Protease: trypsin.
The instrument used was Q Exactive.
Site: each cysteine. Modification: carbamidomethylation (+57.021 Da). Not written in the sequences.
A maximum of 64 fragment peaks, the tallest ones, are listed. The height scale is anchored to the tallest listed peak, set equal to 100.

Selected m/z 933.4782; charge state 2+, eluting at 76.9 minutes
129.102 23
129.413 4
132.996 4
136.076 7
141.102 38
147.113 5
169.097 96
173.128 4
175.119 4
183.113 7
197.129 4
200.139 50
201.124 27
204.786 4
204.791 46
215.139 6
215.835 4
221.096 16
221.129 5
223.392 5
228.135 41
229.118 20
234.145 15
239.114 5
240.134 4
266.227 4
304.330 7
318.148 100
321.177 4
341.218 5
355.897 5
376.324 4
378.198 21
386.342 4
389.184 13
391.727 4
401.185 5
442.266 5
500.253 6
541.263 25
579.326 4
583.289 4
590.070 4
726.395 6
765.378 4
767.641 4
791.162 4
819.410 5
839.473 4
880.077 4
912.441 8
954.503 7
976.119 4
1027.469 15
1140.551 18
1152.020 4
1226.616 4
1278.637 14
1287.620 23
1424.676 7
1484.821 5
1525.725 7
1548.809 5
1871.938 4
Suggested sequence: NIITHFIDGSQVYGSSK
Chance of being right: 0.99
Mods: none | Precursor error: +5.3 ppm | Share of listed intensity explained: 37% | Cleavages seen: 13 of 16 | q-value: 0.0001 | Measured neutral mass: 1864.942 Da | Residues whose order the peaks leave open: N1-I2, G9-Q11
What each peak is: 147.113 is y1+; 234.145 is y2+; 321.177 is y3+; 378.198 is y4+; 541.263 is y5+; 912.441 is y9+; 1027.469 is y10+; 1140.551 is y11+; 1287.620 is y12+; 1424.676 is y13+; 1525.725 is y14+; 228.135 is b2+; 341.218 is b3+; 442.266 is b4+; 579.326 is b5+; 726.395 is b6+; 839.473 is b7+; 954.503 is b8+; 1226.616 is b11+; 129.102 is y1-H2O+; 200.139 is a2+; 136.076 is immonium Y